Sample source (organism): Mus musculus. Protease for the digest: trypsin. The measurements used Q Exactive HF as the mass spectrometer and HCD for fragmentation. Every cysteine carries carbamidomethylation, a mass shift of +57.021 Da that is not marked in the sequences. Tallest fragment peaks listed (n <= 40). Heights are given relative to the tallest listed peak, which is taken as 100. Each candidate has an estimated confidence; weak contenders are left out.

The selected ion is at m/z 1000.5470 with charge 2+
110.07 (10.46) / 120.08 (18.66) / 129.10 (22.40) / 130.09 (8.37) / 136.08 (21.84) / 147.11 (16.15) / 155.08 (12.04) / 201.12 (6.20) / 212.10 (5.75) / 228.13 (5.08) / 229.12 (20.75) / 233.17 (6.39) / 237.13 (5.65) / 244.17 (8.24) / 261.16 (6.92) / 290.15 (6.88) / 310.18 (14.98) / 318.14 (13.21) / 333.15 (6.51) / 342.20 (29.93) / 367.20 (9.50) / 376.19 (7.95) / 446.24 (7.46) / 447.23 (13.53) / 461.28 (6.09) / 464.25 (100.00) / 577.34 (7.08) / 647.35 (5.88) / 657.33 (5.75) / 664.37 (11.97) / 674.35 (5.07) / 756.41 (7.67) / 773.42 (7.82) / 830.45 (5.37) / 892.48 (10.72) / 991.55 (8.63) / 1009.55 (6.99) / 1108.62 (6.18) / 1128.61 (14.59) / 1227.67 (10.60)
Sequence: LDLFANVVHVK[Succinyl]SLPGYK [99%]
Modified residues: succinylation on K11 | Chemical formula: C94H146N22O26 | Backbone bonds with an ion: 14 of 16 | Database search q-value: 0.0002 | Source protein: Isocitrate dehydrogenase [NAD] subunit, mitochondrial (Idh3b, Q91VA7) | Protein positions: 135-151 | Species: Mus musculus | Precursor neutral mass: 1999.079 Da
Assignments: immonium H (110.07); immonium F (120.08); y1-H2O (129.10); y1-NH3 (130.09); immonium Y (136.08); y1 (147.11); internal PG (155.08); a2 (201.12); b2 (229.12); internal LF-CO (233.17); internal VH (237.13); internal LF (261.16); y2 (310.18); internal PGY (318.14); internal FAN (333.15); b3 (342.20); y3 (367.20); internal DLF (376.19); y4-H2O (446.24); y4-NH3 (447.23); y4 (464.25); y5 (577.34); b6-NH3 (657.33); y6 (664.37); b6 (674.35); y13++ (756.41); b7 (773.42); y7 (892.48); y8 (991.55); b9 (1009.55); b10 (1108.62); y9 (1128.61); y10 (1227.67)